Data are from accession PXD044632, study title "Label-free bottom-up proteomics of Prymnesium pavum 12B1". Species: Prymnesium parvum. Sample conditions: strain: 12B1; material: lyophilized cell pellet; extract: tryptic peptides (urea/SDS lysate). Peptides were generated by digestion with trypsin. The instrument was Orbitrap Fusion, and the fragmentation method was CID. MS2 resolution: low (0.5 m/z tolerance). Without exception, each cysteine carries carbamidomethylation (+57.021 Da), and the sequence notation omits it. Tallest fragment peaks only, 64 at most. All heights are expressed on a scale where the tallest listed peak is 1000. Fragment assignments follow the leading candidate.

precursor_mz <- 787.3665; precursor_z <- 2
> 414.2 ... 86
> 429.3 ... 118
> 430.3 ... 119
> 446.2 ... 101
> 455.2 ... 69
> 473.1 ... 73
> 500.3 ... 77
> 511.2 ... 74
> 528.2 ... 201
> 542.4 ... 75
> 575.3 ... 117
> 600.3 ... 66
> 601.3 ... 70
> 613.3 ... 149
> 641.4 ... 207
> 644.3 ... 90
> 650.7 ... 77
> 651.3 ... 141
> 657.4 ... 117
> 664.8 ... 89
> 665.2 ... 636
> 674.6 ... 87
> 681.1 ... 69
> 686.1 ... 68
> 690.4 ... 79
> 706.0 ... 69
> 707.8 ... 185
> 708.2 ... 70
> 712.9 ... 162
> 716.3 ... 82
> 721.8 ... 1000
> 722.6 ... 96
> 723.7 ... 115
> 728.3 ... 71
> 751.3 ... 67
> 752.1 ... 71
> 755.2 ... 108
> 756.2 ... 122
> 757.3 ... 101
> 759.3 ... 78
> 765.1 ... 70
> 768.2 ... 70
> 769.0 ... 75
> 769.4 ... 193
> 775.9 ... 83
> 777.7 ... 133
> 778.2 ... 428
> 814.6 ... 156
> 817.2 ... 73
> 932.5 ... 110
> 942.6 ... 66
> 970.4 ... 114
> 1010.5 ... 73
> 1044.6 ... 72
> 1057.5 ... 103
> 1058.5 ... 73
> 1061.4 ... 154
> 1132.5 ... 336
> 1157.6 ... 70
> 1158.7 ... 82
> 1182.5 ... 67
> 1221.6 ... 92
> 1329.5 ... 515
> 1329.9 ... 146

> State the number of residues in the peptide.
15 residues.

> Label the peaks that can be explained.
y8 = 932.5, y9 +E = 1061.4, y10 +A = 1132.5, y13++ +EGI = 716.3, y14++ +A = 752.1, b9 = 814.6, b10 +R = 970.4, b13 +DDE = 1329.5, b13++ = 665.2, b14++ +I = 721.8, y9-NH3 = 1044.6, b12-H2O = 1182.5, a5 = 414.2, precursor-H2O++ = 778.2

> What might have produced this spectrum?
AAEGIAEDGRDDEII - 99%

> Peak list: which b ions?
b9, b10, b13 and b14.

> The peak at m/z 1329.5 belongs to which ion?
The identity of the m/z 1329.5 peak is b13: the first 13 residues (AAEGIAEDGRDDE), charge 1+.

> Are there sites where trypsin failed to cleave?
Yes, 1; the enzyme did not cut after R10.